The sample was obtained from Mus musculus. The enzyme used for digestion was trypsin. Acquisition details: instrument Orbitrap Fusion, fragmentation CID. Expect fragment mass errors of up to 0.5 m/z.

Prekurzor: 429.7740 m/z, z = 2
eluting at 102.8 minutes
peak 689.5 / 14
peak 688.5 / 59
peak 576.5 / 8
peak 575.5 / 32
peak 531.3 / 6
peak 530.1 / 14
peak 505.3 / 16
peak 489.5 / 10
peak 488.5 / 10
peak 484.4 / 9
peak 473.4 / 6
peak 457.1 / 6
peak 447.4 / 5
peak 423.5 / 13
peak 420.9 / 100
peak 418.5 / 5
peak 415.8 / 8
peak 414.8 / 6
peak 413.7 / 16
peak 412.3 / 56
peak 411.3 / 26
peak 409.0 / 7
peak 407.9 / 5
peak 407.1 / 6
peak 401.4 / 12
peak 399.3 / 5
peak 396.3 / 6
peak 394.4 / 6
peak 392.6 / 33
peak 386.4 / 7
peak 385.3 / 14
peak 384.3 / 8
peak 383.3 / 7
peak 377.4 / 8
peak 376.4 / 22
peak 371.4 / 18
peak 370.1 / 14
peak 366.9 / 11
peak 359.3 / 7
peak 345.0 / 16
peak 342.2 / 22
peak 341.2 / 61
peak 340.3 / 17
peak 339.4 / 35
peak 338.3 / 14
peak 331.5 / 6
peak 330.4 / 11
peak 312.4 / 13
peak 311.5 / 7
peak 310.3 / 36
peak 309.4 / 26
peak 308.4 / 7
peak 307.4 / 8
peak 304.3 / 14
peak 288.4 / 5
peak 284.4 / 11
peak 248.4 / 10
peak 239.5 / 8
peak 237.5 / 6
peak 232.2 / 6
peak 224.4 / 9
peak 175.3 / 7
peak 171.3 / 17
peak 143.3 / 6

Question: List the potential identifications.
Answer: VALSSLLR
Conf.: 98%

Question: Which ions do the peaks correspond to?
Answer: 175.3 [y1], 401.4 [y3], 488.5 [y4], 575.5 [y5], 688.5 [y6], 345.0 [y6++], 171.3 [b2], 284.4 [b3], 371.4 [b4], 383.3 [y3-H2O], 143.3 [a2], 420.9 [p-H2O++], 576.5 [y5 13C], 689.5 [y6 13C]

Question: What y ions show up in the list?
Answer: y1, y3, y4, y5 and y6.

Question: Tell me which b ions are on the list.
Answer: b2, b3 and b4.

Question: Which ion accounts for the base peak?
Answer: The peak at m/z 420.9 is the ion p-H2O++, which here means the whole peptide after loss of water.

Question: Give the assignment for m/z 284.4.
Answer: m/z 284.4 is due to b3, that is, the first 3 residues (VAL), charge 1+.